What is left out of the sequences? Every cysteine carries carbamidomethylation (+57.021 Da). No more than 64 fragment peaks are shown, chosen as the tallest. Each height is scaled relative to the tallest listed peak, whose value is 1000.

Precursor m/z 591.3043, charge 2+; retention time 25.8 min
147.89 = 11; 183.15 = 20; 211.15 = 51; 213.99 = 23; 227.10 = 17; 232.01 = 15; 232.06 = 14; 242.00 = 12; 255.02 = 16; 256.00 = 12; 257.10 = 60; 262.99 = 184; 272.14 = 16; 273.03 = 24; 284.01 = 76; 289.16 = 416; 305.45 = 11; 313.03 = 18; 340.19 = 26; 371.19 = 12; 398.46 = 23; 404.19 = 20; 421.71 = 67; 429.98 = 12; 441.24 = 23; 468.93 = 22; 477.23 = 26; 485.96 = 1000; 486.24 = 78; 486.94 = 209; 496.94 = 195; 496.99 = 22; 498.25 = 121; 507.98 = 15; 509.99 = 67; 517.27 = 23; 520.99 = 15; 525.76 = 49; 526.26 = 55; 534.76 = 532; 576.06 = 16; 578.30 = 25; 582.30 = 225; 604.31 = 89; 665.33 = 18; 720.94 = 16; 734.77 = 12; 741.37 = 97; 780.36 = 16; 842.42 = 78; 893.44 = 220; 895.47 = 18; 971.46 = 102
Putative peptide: LPETHSLDNR
Probability correct: 0.99
Precursor error: +8.8 ppm
Share of listed intensity explained: 50%
Bond coverage: 8 of 9
Protein match: Interferon alpha-1/13 (IFNA1, P01562)
Observed mass: 1180.594 Da
Order not shown by the fragments: N9-R10
Peak assignments: 289.16 (y2); 404.19 (y3); 517.27 (y4); 604.31 (y5); 741.37 (y6); 371.19 (y6^2); 842.42 (y7); 421.71 (y7^2); 971.46 (y8); 486.24 (y8^2); 534.76 (y9^2); 211.15 (b2); 340.19 (b3); 441.24 (b4); 578.30 (b5); 665.33 (b6); 893.44 (b8); 272.14 (y2-NH3); 477.23 (y8-H2O^2); 525.76 (y9-H2O^2); 183.15 (a2); 582.30 (precursor-H2O^2); 227.10 (int. PE); 526.26 (y9-H2O^2+i)

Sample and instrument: The sample derives from Homo sapiens. Frag. method: HCD.